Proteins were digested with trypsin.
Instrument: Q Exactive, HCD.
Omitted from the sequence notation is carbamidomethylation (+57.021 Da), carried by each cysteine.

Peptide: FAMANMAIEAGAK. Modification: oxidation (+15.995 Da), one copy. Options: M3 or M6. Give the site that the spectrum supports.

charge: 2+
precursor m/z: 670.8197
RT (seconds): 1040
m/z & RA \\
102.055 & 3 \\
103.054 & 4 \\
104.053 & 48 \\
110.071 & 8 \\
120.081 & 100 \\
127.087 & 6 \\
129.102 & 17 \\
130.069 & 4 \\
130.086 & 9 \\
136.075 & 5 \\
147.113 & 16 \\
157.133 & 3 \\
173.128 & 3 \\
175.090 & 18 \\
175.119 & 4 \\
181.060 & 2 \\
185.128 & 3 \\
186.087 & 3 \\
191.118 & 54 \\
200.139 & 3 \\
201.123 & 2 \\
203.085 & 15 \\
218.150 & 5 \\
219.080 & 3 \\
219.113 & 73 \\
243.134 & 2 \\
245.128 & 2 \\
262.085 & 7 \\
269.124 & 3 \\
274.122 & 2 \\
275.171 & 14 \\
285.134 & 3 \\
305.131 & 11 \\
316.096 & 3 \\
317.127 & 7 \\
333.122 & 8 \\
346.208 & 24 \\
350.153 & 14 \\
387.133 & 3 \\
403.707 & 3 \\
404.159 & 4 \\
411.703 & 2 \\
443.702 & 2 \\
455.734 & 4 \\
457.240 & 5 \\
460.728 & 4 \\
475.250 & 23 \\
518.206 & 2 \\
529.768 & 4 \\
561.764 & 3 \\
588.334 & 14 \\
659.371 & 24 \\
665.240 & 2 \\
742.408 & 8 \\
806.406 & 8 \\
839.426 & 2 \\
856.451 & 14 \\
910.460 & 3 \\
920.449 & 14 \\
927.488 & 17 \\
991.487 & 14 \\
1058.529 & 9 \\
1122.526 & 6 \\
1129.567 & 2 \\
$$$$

The modified residue is M6: FAMANM[Oxidation]AIEAGAK. With the modification on M6 there is a fit to b3 at 350.153, y9 at 920.449 and y10 at 991.487; with it on M3 there is not.

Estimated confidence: secure
Identified fragments: 102.055 is imm E, 104.053 is imm M, 120.081 is imm F, 129.102 is y1-H2O, 130.086 is y1-NH3, 147.113 is y1, 157.133 is int AI-CO, 175.090 is int AM-CO, 185.128 is int AI, 186.087 is int AN, 191.118 is a2, 200.139 is y2-H2O, 201.123 is y2-NH3, 203.085 is int AM, 218.150 is y2, 219.080 is int M[Oxidation]A, 219.113 is b2, 243.134 is int IE, 262.085 is int NM[Oxidation], 274.122 is int AMA, 275.171 is y3, 317.127 is int MAN, 333.122 is int ANM[Oxidation], 346.208 is y4, 350.153 is b3, 403.707 is y8++, 404.159 is int ANM[Oxidation]A, 457.240 is y5-H2O, 460.728 is y9++, 475.250 is y5, 518.206 is b5-NH3, 529.768 is y11-CH4SO++, 561.764 is y11++, 588.334 is y6, 659.371 is y7, 665.240 is b6-NH3, 742.408 is y8-CH4SO, 806.406 is y8, 856.451 is y9-CH4SO, 920.449 is y9, 927.488 is y10-CH4SO, 991.487 is y10, 1058.529 is y11-CH4SO, 1122.526 is y11, 1129.567 is y12-CH4SO